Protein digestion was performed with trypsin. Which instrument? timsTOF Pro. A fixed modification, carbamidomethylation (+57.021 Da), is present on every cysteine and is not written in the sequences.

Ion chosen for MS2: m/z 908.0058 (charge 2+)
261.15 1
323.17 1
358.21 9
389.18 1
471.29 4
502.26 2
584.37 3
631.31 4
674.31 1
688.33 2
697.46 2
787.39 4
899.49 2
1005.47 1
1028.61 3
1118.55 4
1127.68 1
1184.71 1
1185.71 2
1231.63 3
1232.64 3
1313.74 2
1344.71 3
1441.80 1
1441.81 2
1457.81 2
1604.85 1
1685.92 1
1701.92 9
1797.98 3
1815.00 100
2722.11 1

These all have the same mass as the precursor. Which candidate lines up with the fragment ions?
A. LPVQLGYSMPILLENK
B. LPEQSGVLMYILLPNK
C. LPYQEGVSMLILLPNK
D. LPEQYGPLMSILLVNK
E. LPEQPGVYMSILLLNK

Result: C, LPYQEGVSMLILLPNK. For the b and y ions, the match counts are 3 for A, 11 for B, 21 for C, 7 for D and 4 for E.

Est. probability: 99%
Matched peaks:
  261.15 y2+
  358.21 y3+
  471.29 y4+
  584.37 y5+
  697.46 y6+
  1028.61 y9+
  1127.68 y10+
  1184.71 y11+
  1313.74 y12+
  1441.81 y13+
  1604.85 y14+
  1701.92 y15+
  502.26 b4+
  631.31 b5+
  688.33 b6+
  787.39 b7+
  1005.47 b9+
  1118.55 b10+
  1231.63 b11+
  1344.71 b12+
  1457.81 b13+
  899.49 precursor-NH3++
  1815.00 precursor+
  389.18 PYQ internal
  674.31 PYQEGV internal
  1232.64 b11+ M+1